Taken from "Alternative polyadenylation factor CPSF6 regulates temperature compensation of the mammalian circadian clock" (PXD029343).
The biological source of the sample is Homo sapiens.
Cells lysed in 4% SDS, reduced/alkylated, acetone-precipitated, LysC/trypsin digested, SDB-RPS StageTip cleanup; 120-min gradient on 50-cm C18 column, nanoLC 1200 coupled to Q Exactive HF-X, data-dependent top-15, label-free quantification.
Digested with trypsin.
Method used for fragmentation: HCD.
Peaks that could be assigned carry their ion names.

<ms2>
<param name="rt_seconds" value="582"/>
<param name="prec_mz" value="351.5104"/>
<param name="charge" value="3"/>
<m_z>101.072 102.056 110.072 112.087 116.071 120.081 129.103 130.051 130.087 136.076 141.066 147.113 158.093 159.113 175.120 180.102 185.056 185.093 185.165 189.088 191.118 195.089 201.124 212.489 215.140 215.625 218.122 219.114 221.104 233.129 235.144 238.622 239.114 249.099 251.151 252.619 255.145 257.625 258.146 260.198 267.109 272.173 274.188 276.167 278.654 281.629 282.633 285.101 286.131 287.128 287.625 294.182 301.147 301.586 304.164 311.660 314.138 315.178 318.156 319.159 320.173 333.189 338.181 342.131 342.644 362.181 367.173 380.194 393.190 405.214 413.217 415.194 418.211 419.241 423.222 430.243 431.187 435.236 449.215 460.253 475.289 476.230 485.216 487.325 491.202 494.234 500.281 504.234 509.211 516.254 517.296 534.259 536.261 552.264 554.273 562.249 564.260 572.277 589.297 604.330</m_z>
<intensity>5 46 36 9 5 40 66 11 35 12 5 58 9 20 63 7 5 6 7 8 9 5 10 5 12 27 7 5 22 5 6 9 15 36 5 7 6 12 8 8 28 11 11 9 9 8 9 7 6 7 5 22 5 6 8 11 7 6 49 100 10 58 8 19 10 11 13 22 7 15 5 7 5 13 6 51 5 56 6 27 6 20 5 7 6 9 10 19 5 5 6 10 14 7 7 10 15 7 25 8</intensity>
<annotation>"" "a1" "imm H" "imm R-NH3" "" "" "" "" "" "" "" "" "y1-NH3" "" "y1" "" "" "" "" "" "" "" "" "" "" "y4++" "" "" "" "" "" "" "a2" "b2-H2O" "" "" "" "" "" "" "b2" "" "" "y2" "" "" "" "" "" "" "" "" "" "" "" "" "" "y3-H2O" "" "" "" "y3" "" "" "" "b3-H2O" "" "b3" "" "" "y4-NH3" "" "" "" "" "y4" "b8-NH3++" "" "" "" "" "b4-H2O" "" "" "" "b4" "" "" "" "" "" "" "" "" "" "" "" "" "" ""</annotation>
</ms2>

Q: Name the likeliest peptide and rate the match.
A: {"EHLNEPGTR": 0.99}

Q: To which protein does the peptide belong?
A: Phospholipase A-2-activating protein (PLAA, Q9Y263), residues 341 to 349.